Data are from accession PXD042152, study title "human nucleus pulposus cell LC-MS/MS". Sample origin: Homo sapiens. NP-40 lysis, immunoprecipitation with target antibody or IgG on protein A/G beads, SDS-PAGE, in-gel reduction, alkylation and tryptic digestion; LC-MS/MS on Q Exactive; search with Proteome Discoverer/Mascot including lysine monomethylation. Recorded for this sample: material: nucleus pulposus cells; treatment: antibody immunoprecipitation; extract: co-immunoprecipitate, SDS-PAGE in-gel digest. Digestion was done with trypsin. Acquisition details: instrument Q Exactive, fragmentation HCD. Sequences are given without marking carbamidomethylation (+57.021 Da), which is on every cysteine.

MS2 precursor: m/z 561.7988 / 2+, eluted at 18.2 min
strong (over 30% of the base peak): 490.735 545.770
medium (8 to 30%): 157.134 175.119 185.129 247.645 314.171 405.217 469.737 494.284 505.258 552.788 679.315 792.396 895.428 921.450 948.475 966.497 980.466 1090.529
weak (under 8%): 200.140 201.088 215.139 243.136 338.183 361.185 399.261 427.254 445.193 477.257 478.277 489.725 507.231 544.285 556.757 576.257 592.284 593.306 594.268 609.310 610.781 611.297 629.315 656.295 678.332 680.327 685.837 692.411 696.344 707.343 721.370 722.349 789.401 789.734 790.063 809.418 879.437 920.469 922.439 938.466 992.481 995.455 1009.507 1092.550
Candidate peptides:
1. LAELSDYRR: 99%
Modifications: none
Formula: C48H79N15O16
Mass error: +0.1 ppm
Matched intensity: 46%
Order not shown by the fragments: Y7-R8
Ions assigned:
405.217: y(6)^2
185.129: b(2)
175.119: y(1)
494.284: y(3)
552.788: precursor-H2O^2
314.171: b(3)
505.258: y(8)^2
157.134: a(2)
469.737: y(7)^2
679.315: y(5)-NH3
921.450: y(7)-NH3
948.475: b(8)
792.396: y(6)-NH3
992.481: y(8)-NH3
696.344: y(5)
938.466: y(7)
629.315: b(6)
592.284: y(4)-NH3
427.254: b(4)
477.257: y(3)-NH3
609.310: y(4)
445.193: int. ELSD
243.136: int. EL
678.332: y(5)-H2O
399.261: a(4)
1009.507: y(8)
201.088: int. AE
215.139: int. EL-CO
Probable co-eluting peptide: HTGPNSPDTANDGFVR (3+, m/z 562.26): y(4) 478.277, b(5) 507.231, y(5) 593.306, b(6) 594.268, y(6) 707.343, y(8) 879.437